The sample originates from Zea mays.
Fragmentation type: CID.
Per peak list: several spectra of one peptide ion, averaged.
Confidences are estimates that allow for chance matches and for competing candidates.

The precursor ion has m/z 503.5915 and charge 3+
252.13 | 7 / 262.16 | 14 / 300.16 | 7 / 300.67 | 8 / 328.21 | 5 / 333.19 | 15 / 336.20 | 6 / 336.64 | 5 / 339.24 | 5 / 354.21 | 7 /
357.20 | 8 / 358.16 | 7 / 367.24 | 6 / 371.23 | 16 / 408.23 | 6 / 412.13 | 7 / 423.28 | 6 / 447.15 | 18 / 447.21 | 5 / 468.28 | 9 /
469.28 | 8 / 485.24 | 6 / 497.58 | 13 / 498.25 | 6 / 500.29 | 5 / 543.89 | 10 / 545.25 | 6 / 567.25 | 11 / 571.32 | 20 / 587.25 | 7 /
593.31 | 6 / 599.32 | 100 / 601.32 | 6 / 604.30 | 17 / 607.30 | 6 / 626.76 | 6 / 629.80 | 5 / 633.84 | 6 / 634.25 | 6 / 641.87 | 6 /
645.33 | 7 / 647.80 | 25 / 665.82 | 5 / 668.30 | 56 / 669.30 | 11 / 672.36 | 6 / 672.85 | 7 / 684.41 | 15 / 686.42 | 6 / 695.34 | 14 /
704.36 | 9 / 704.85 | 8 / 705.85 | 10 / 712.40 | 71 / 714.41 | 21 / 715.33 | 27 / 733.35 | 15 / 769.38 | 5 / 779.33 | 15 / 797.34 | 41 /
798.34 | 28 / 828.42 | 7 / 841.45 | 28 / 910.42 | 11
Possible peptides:
#1 TLRPMLETM[Oxidation]SWK: fairly confident, 95%
Formula: C66H109N17O19S2 | Calculated monoisotopic mass: 1507.7527 Da | Share of listed intensity explained: 68% | Order not fixed by the main ion series: W11-K12
Matched peaks: b5^2+ = 300.16; y2 = 333.19; b3-NH3 = 354.21; LRP internal = 367.24; b3 = 371.23; y7-NH3^2+ = 447.21; b4 = 468.28; parent-H2O^3+ = 497.58; b9^2+ = 545.25; y4 = 567.25; a5 = 571.32; b5 = 599.32; y5-CH4SO = 604.30; y10^2+ = 647.80; y5 = 668.30; y5 isotope = 669.30; y11-CH4SO^2+ = 672.36; y11-CH4SO^2+ isotope = 672.85; a6 = 684.41; y11-H2O^2+ = 695.34; y11^2+ = 704.36; y11^2+ isotope = 704.85; b6 = 712.40; y6-CH4SO = 733.35; y6-H2O = 779.33; y6 = 797.34; y6 isotope = 798.34; b7 = 841.45; y7 = 910.42